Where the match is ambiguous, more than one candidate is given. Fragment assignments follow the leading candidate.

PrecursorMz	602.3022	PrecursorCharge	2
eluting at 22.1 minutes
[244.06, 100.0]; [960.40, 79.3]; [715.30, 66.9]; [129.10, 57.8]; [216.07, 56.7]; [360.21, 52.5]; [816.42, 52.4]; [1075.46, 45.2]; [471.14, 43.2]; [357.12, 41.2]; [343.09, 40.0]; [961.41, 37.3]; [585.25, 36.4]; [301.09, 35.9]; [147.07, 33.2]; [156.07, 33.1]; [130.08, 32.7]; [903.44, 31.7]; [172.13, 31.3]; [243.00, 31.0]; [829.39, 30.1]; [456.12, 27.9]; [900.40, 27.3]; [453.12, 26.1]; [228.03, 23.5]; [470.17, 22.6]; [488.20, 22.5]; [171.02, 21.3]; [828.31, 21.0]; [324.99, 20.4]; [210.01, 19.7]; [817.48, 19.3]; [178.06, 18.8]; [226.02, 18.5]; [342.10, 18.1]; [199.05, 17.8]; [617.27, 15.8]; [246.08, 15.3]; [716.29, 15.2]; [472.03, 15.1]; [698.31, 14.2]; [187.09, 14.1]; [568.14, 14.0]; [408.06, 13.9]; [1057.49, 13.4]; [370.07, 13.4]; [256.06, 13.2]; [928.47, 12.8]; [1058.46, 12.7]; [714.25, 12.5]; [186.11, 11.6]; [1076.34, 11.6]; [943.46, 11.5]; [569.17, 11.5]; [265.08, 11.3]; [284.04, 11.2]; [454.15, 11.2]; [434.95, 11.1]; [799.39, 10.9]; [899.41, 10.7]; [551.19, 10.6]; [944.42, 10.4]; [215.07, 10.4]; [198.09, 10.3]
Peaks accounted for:
- 147.07: y1
- 246.08: y2
- 360.21: y3
- 488.20: y4
- 715.30: y6
- 816.42: y7
- 903.44: y8
- 960.40: y9
- 1075.46: y10
- 244.06: b2
- 301.09: b3
- 1057.49: b10
- 342.10: y3-H2O
- 470.17: y4-H2O
- 799.39: y7-NH3
- 943.46: y9-NH3
- 226.02: b2-H2O
- 370.07: b4-H2O
- 471.14: b5-H2O
- 216.07: a2
- 129.10: b1 or y1-H2O
- 698.31: b7-H2O or y6-NH3
- 472.03: b5-H2O M+1
- 817.48: y7 M+1
- 961.41: y9 M+1
- 1076.34: y10 M+1
Peptide: (+57.02)-ADGSTINQNVK, 60%; else AD(+57.02)GSTINQNVK, 25%
The site of the modification is ambiguous.
Precursor neutral mass: 1202.590 Da

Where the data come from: Protease: trypsin. Peptide fragmentation: HCD. Expect fragment mass errors of up to 0.5 m/z.